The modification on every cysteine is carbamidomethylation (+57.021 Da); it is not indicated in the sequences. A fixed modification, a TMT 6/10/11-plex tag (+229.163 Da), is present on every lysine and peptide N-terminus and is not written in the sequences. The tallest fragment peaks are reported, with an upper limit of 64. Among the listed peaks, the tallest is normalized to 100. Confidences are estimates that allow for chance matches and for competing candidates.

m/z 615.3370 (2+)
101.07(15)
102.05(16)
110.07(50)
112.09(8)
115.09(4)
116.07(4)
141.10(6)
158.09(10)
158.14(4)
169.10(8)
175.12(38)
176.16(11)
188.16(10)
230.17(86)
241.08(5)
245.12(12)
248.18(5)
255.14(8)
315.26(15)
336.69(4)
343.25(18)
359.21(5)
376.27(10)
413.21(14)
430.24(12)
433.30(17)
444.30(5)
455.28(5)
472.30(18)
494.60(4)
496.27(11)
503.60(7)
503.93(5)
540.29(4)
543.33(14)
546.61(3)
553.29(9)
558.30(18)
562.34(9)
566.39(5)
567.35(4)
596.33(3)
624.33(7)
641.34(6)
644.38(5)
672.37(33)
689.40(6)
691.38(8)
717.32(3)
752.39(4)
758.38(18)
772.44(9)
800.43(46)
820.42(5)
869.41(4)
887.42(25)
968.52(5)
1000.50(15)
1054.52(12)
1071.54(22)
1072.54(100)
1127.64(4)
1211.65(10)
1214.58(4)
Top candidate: IEAEQPASR, 0.99
PTMs: only the fixed ones
Calculated mass: 1228.6615 Da
Precursor mass error: -1.6 ppm
Intensity explained: 52%
Bonds covered: 7 of 8
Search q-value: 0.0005
Neutral mass: 1228.659 Da
Order taken from the database: P6-A7
Assigned peaks: 101.07: immonium Q; 102.05: immonium E; 112.09: immonium R-17; 158.09: y1-17; 175.12: y1; 230.17: intact tag; 245.12: y2-17; 315.26: a1; 343.25: b1; 413.21: y4-17; 430.24: y4; 444.30: a2; 472.30: b2; 540.29: y5-18; 543.33: b3; 558.30: y5; 644.38: a4; 672.37: b4; 758.38: y7; 772.44: a5; 800.43: b5; 869.41: y8-18; 887.42: y8; 968.52: b7

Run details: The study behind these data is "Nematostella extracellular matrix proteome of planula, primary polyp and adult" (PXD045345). Taxonomy: Nematostella vectensis. Conditions of this sample: material: decellularized mesoglea (extracellular matrix). Digestion was done with trypsin. Analysis was carried out on Q Exactive.